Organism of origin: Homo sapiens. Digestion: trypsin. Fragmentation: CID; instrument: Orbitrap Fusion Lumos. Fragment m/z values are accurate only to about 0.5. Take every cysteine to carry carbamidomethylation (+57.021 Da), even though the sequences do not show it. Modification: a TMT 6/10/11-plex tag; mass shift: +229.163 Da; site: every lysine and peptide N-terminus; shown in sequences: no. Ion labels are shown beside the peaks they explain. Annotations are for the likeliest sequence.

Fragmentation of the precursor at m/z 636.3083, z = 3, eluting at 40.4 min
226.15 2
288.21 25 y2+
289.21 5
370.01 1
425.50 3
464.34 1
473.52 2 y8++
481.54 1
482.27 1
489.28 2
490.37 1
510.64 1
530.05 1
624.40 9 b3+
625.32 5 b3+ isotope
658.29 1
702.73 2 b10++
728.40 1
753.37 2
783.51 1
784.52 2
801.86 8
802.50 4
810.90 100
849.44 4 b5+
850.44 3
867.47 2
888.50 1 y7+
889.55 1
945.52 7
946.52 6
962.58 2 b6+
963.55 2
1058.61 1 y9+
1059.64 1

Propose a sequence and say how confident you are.
#1 AYCPQIGCSHTDIR (prob. 0.99)